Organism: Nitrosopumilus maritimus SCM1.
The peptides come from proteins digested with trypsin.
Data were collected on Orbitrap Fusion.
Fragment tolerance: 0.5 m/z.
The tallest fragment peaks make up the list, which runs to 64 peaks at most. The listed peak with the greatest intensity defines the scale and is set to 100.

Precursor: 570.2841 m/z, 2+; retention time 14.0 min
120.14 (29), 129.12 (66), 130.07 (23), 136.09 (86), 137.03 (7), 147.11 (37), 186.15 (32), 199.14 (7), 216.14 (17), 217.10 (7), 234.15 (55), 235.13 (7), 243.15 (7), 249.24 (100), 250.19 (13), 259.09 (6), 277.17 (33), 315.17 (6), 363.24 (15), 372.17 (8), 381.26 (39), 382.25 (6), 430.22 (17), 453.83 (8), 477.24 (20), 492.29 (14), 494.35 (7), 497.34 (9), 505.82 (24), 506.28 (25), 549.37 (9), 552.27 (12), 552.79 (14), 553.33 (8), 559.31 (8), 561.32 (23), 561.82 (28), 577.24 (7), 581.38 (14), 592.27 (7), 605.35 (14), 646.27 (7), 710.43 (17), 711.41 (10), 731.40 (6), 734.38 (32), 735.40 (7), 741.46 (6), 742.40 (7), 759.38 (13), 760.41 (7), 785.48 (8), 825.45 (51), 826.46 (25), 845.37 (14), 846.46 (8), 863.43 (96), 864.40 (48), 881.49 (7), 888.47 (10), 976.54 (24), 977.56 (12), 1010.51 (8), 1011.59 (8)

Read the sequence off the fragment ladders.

Charge 2+ and m/z 570.2841 put the neutral mass of the precursor at 1138.554 Da.

In the y series, reading runs from the C-terminus and begins at water plus a proton (19.018):
y1 147.11: +128.09 = K/Q
y2 234.15: +87.04 = S
y3 381.26: +147.11 = F
y4 494.35: +113.09 = L/I
y5 581.38: +87.03 = S
y6 710.43: +129.05 = E
y7 825.45: +115.02 = D
y9 1010.51: +185.06 = possibly A + N, or G + K/Q
Spacing between the final y ion and MH+: 129.05 = maybe E

b series (read from the N-terminus; start 1.007, a proton):
b? 315.17: +314.16 = possibly K/Q + W
b? 430.22: +115.05 = D
b? 559.31: +129.09 = E
b? 646.27: +86.96 = S
b? 759.38: +113.11 = L/I
Last b -> MH+ - H2O (whole peptide): 362.17 = a gap that this step does not resolve

Sequence with mass gaps: [129.05 Da][185.06 Da]DESLFS(K/Q). Read L as L or I.

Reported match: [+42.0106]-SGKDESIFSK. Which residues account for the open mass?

The gap of 129.05 is [+42.0106]-S, calculated 129.043.
The gap of 185.06 is GK, calculated 185.116.
Peptide mass: 1138.551 Da (calculated).

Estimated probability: 99%
Identified fragments: 120.14 imm. F, 129.12 y1-H2O+, 147.11 y1+, 216.14 y2-H2O+, 234.15 y2+, 315.17 b3+, 363.24 y3-H2O+, 381.26 y3+, 382.25 y3+ 13C, 430.22 b4+, 453.83 b8++, 477.24 y4-NH3+ or y8++, 494.35 y4+, 505.82 y9++, 559.31 b5+, 561.32 precursor-H2O++, 581.38 y5+, 646.27 b6+, 710.43 y6+, 711.41 y6+ 13C, 731.40 a7+, 741.46 b7-H2O+, 742.40 b7-NH3+, 759.38 b7+, 760.41 b7+ 13C, 825.45 y7+, 826.46 y7+ 13C, 888.47 b8-H2O+, 976.54 b9-NH3+, 977.56 b9-NH3+ 13C, 1010.51 y9+